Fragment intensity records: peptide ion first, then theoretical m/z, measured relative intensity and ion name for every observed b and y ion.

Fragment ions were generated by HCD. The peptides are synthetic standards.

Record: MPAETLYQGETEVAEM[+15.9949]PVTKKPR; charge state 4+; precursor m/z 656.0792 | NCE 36
175.119,5 "y1+"
272.172,22 "y2+"
400.267,13 "y3+"
413.269,28 "y7++"
429.180,12 "b4+"
486.787,25 "y8++"
528.362,9 "y4+"
530.228,13 "b5+"
551.308,15 "y9++"
586.826,53 "y10++"
629.409,29 "y5+"
636.361,37 "y11++"
643.312,39 "b6+"
700.882,11 "y12++"
728.478,7 "y6+"
751.406,20 "y13++"
806.375,21 "b7+"
815.927,4 "y14++"
825.531,100 "y7+"
844.438,13 "y15++"
934.434,15 "b8+"
972.566,9 "y8+"
991.455,10 "b9+"
1101.609,8 "y9+"
1172.646,6 "y10+"

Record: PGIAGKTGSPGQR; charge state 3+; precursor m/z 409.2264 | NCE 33
155.081,57 "b2+"
175.119,15 "y1+"
229.130,25 "y4++"
262.663,1 "b6++"
268.166,18 "b3+"
272.646,3 "y5++"
303.178,3 "y2+"
313.187,3 "b7++"
339.203,9 "b4+"
341.698,1 "b8++"
351.680,1 "y7++"
360.199,19 "y3+"
385.214,1 "b9++"
396.224,4 "b5+"
415.728,10 "y8++"
444.238,14 "y9++"
457.252,81 "y4+"
479.757,30 "y10++"
524.319,5 "b6+"
526.280,2 "b12++"
536.299,5 "y11++"
544.284,19 "y5+"
564.810,30 "y12++"
601.305,84 "y6+"
702.353,100 "y7+"
769.420,2 "b9+"
830.448,7 "y8+"
887.469,20 "y9+"
958.506,15 "y10+"

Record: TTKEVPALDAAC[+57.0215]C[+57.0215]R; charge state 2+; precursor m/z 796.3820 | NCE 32
175.119,2 "y1+"
331.198,5 "b3+"
460.240,23 "b4+"
559.309,17 "b5+"
637.254,14 "y5+"
695.334,6 "y12++"
752.281,4 "y6+"
865.365,3 "y7+"
936.403,4 "y8+"
1033.455,100 "y9+"
1132.524,15 "y10+"
1261.566,11 "y11+"